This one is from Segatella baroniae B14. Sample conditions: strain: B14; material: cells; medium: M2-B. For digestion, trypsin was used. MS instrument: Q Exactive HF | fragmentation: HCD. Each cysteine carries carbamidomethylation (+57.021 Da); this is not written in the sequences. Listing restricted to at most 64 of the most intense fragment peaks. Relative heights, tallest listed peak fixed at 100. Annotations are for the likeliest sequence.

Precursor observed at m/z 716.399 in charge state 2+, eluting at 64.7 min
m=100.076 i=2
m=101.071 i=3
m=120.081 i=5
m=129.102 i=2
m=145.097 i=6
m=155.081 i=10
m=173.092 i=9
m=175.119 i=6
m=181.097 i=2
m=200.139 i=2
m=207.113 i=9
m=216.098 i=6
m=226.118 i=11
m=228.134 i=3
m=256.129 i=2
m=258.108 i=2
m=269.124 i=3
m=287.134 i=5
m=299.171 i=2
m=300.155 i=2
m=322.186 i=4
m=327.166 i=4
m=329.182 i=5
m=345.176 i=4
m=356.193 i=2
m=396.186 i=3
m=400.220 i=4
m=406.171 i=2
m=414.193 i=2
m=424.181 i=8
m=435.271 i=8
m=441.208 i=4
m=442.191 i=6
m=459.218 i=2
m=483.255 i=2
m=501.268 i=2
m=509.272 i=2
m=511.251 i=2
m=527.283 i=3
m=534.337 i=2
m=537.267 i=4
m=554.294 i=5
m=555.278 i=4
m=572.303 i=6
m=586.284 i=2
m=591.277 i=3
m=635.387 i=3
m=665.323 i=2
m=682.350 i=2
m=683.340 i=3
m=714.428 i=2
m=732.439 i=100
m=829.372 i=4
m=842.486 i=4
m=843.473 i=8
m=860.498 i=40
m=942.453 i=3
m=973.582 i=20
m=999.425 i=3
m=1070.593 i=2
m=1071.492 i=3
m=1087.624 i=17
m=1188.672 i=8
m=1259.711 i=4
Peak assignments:
- Q immonium, 101.07
- F immonium, 120.08
- a2, 145.10
- b2-H2O, 155.08
- b2, 173.09
- y1, 175.12
- internal NL-CO, 200.14
- internal TN, 216.10
- b3-H2O, 226.12
- internal NL, 228.13
- internal ATN-H2O, 269.12
- internal ATN, 287.13
- y2, 322.19
- b4-H2O, 327.17
- internal TNL, 329.18
- b4, 345.18
- internal NLQ, 356.19
- internal ATNL, 400.22
- y3, 435.27
- b5-H2O, 441.21
- b5-NH3, 442.19
- b5, 459.22
- y4, 534.34
- b6-H2O, 554.29
- b6-NH3, 555.28
- b6, 572.30
- y5, 635.39
- b7-H2O, 682.35
- b7-NH3, 683.34
- y6-H2O, 714.43
- y6, 732.44
- y7-H2O, 842.49
- y7-NH3, 843.47
- y7, 860.50
- y8, 973.58
- y9-NH3, 1070.59
- y9, 1087.62
- y10, 1188.67
- y11, 1259.71
Call: ATATNLQPTVLFR
Probability correct: 99%
Monoisotopic mass: 1430.7882 Da
Bonds covered: 11 of 12
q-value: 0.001
Observed mass: 1430.783 Da
Termini: one end was not made by the enzyme
Order not fixed by the main ion series: A1-T2